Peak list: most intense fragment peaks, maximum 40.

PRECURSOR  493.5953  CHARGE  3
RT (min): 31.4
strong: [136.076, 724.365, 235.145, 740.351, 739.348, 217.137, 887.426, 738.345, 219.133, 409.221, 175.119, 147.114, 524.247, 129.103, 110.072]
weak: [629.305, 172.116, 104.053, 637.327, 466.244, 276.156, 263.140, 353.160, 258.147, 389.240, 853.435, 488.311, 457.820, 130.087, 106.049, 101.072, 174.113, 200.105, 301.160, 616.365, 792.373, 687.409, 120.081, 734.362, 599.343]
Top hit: SQHLYYAQVIEK
Assignment confidence: 0.99
Modified residues: none; Chemical formula: C68H103N17O20; Calculated mass: 1477.7565 Da; Mass error: +5.1 ppm; Explained intensity: 38%; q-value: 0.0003; Protein match: Exoribonuclease II, mitochondrial (DSS1, P39112); Species: Saccharomyces cerevisiae; Residues whose order the peaks leave open: S1-H3
Interpreted peaks:
ion	m/z
y1	147.114
y2	276.156
y3	389.240
y4	488.311
y5	616.365
y6	687.409
b3	353.160
b4	466.244
b5	629.305
b6	792.373
y1-H2O	129.103
y1-NH3	130.087
y2-H2O	258.147
y5-NH3	599.343
imm(Q)	101.072
imm(H)	110.072
imm(Y)	136.076

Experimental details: Material from Saccharomyces cerevisiae was analysed. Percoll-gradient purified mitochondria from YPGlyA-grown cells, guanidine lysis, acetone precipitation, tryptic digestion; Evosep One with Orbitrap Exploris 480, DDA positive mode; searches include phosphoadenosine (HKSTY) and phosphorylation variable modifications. The sample: material: mitochondria; genotype: wild type; method: Orbitrap Exploris 480, DDA positive mode. Proteolytic enzyme: trypsin. Fragmentation used: HCD.